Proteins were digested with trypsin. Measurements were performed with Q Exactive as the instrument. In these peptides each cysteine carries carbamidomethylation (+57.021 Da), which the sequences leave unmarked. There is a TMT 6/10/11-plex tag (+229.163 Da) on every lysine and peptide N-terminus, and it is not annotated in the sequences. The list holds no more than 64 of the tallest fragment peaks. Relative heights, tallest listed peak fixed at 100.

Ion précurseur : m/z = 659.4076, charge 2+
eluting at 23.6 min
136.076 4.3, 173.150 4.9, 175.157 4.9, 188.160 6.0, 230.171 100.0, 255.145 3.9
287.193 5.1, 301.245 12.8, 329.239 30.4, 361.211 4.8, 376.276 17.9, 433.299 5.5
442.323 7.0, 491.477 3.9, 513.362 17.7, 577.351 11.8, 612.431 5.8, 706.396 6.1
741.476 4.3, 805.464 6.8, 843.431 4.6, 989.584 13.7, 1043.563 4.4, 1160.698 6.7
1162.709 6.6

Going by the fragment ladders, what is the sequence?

Converting the precursor at m/z 659.4076 (2+) to neutral mass gives 1316.801 Da.

Series: y; read from: C-terminus; start: water plus a proton (19.018):
y1 376.276: +357.258 = K(+229.16)
y2 433.299: +57.023 = G
y4 577.351: +144.052 = maybe G + S; order not shown
y5 706.396: +129.045 = E
y6 805.464: +99.068 = V
y8 989.584: +184.120 = maybe A + L/I; order not shown
Mass difference, last y ion to MH+: 328.22 = V with the terminal +229.16

Reading from the N-terminal end, the b series starts at a proton (1.007):
b1 329.239: +328.232 = V with the terminal +229.16
b2 442.323: +113.084 = L/I
b3 513.362: +71.039 = A
b4 612.431: +99.069 = V
b5 741.476: +129.045 = E

Sequence with mass gaps: VLAVE{144.052}GK. Each L may be isoleucine.

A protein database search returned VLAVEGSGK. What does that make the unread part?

144.052 = GS (calculated 144.053)
Whole peptide: calculated 1316.807 Da, measured 1316.801.

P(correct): 0.99
Peak identities: cleaved tag 230.17; a1 301.25; b1 329.24; y1 376.28; y2 433.30; b2 442.32; b3 513.36; y4 577.35; b4 612.43; y5 706.40; b5 741.48; y6 805.46; y8 989.58